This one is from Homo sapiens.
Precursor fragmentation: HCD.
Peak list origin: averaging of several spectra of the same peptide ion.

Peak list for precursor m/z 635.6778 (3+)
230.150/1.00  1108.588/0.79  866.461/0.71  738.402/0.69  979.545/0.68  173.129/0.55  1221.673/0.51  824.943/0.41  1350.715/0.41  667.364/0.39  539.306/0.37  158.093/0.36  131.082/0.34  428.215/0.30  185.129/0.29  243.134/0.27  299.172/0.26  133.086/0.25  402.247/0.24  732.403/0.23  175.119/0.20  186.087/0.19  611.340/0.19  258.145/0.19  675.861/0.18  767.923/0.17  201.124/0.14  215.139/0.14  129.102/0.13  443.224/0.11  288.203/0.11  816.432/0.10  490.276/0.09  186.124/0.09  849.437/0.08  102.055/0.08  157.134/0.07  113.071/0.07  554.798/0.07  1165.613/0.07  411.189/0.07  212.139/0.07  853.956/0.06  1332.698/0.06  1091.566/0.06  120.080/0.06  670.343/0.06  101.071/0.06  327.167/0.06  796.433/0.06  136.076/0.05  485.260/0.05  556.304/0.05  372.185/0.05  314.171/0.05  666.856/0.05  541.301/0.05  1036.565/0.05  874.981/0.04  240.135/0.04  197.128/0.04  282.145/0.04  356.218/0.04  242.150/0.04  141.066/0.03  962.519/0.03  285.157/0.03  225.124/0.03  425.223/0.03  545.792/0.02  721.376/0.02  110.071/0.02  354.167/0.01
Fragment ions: y1 +R = 175.119, y2 +L = 288.203, y3 +N = 402.247, y4 +H = 539.306, y5 +Q = 667.364, y6 +A = 738.402, y7 +Q = 866.461, y8 +L = 979.545, y8 2+ = 490.276, y9 +E = 1108.588, y9 2+ = 554.798, y10 +I = 1221.673, y10 2+ = 611.340, y11 +E = 1350.715, y11 2+ = 675.861, y12 2+ +L = 732.403, y13 2+ +A = 767.923, y14 2+ +N = 824.943, y1-NH3 = 158.093, y6-NH3 = 721.376, y7-NH3 = 849.437, y7-NH3 2+ = 425.223, y8-NH3 = 962.519, y9-NH3 = 1091.566, y9-H2O 2+ = 545.792, y11-H2O = 1332.698, y11-H2O 2+ = 666.856, y14-NH3 2+ = 816.432, b3-NH3 = 354.167, int AL-CO = 157.134, int AL = 185.129, int NA = 186.087, int LE-CO = 215.139, int LE-H2O = 225.124, int LQ = 242.150, int LE = 243.134, int LNA = 299.172, int ALE = 314.171, int LEI = 356.218, int NALE = 428.215, int LEIE = 485.260, imm(Q) = 101.071, imm(E) = 102.055, imm(H) = 110.071
Candidate: (ac)-TLNALEIELQAQHNLR - very strong
Calculated monoisotopic mass: 1904.0116 Da
Explained intensity: 70%
Order not shown by the fragments: T1-L2